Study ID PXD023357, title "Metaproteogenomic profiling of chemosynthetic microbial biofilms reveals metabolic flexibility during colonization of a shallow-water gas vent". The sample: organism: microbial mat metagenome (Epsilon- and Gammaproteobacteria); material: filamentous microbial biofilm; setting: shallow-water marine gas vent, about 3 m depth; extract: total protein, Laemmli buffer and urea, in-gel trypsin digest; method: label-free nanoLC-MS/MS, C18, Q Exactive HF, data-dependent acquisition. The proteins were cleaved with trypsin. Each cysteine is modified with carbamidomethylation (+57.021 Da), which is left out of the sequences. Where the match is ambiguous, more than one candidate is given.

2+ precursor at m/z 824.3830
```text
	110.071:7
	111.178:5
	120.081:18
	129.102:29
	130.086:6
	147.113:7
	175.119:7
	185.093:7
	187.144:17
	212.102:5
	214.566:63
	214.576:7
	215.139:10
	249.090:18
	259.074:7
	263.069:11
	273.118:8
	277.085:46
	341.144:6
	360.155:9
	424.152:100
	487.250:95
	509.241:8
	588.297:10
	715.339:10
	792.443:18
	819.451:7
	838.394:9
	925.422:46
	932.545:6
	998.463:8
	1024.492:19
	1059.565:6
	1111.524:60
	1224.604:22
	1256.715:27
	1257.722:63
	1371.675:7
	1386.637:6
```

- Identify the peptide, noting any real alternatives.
  M[Oxidation]EFISVSSYTPNEK
Match probability: 99%
Not ruled out: -

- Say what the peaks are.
  120.081 is F immonium | 129.102 is y1-H2O | 130.086 is y1-NH3 | 147.113 is y1 | 212.102 is PN internal | 249.090 is a2 | 259.074 is b2-H2O | 277.085 is b2 | 341.144 is PNE internal | 360.155 is b3-CH4SO | 424.152 is b3 | 487.250 is y4 | 588.297 is y5 | 838.394 is y7 | 925.422 is y8 | 1024.492 is y9 | 1111.524 is y10 | 1224.604 is y11 | 1371.675 is y12

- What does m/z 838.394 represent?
  The peak at m/z 838.394 belongs to y7, i.e. the last 7 residues (SYTPNEK), charge 1+.

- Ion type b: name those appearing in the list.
  b2 and b3.

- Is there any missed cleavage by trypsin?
  Zero missed sites.